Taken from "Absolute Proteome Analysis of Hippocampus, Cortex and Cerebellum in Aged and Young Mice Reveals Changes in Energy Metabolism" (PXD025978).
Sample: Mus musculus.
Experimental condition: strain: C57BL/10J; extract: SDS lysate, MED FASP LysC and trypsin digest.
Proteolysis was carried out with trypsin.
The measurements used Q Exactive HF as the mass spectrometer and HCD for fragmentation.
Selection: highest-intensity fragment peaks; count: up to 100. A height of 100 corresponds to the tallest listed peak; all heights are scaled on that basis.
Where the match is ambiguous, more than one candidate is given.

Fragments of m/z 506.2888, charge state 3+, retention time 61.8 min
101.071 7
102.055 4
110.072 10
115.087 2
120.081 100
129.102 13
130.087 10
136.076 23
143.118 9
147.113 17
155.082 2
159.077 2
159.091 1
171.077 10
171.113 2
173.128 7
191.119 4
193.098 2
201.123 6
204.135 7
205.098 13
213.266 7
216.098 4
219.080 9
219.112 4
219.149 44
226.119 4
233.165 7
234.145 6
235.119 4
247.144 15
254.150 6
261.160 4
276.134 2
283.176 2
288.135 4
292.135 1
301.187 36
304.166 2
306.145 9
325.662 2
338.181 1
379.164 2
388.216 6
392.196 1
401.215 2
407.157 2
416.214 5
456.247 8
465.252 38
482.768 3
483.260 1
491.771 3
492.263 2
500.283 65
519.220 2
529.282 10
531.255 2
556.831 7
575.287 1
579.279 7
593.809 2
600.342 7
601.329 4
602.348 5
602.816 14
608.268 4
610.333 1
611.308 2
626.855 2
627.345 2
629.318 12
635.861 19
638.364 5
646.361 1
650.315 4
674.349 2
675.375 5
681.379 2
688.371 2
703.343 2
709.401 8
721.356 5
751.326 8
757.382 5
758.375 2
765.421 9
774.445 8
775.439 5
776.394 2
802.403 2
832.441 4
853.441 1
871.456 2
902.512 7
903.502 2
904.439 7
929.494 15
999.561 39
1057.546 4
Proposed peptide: VFASLPQVERGVSK - firm, 99%
Modified residues: none | Precursor mass error: +2.4 ppm | Intensity explained: 52% | Protein match: WD repeat-containing protein 1 (Wdr1, O88342) | Protein's organism: Mus musculus | Measured neutral mass: 1515.845 Da
Peak annotations:
imm(Q)	101.071
imm(E)	102.055
imm(F)	120.081
y1-18	129.102
y1-17	130.087
y1	147.113
int AS	159.077
int SL-28	173.128
int FA-28	191.119
int SL	201.123
int FA	219.112
a2	219.149
int PQ	226.119
y2	234.145
b2	247.144
int FAS-18	288.135
int FAS	306.145
y9-17^2	491.771
y9^2	500.283
y10^2	556.831
y11^2	600.342
int PQVER	610.333
y12-18^2	626.855
y12-17^2	627.345
y12^2	635.861
y6	675.375
y13^2	709.401
y7	774.445
y8	902.512
y9	999.561